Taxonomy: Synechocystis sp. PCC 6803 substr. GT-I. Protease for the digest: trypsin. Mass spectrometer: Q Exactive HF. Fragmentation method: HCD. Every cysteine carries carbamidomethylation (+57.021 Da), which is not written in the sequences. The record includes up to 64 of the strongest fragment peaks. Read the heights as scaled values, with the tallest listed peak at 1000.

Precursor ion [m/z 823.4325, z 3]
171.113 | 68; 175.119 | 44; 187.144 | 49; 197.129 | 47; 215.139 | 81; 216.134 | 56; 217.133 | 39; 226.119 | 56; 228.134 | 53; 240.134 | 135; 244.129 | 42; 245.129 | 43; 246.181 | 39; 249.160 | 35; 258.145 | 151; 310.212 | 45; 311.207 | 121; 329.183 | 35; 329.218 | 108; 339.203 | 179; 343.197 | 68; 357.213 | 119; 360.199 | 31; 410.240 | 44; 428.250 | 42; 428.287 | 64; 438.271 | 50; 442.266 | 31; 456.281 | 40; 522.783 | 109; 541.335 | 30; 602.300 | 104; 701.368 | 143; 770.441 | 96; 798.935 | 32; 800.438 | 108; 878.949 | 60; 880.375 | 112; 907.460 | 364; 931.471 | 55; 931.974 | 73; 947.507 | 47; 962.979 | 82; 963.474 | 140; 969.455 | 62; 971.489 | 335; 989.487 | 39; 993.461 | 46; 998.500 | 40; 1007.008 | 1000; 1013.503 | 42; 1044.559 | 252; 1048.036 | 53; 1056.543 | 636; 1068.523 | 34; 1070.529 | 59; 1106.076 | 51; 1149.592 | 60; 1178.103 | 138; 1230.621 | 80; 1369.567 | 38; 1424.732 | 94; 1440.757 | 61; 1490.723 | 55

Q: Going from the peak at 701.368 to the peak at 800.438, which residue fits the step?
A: Subtraction gives 99.070, which matches the residue mass of valine (V) (99.068).

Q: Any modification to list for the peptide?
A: Nope.

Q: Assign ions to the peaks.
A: 171.11 [b2], 175.12 [y1], 217.13 [int(PF-CO)], 226.12 [int(GSV-H2O)], 240.13 [b3-H2O], 244.13 [int(GSV)], 245.13 [int(PF)], 258.15 [b3], 329.22 [a4], 339.20 [b4-H2O], 343.20 [int(GSVV)], 357.21 [b4], 360.20 [y3], 428.29 [a5], 438.27 [b5-H2O], 456.28 [b5], 522.78 [y9²⁺], 602.30 [y5], 701.37 [y6], 798.94 [y14²⁺], 800.44 [y7], 878.95 [y15²⁺], 907.46 [y16²⁺], 947.51 [y8], 962.98 [y17-NH3²⁺], 963.47 [y17-NH3²⁺+i], 971.49 [y17²⁺], 998.50 [y18-NH3²⁺], 1007.01 [y18²⁺], 1044.56 [y9], 1048.04 [y19-NH3²⁺], 1056.54 [y19²⁺], 1106.08 [y20²⁺], 1149.59 [y21²⁺], 1178.10 [y22²⁺], 1230.62 [y11], 1424.73 [b14], 1440.76 [y13]

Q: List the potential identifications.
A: LGSVVAQGCRPIGEPFVVNQGQR
Match confidence: confident
Lower-ranked matches: n/a

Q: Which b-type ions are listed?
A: b2, b3, b4, b5 and b14.

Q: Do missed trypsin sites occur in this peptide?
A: Zero.

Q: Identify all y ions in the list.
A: y1, y3, y5, y6, y7, y8, y9, y11, y13, y14, y15, y16, y17, y18, y19, y20, y21 and y22.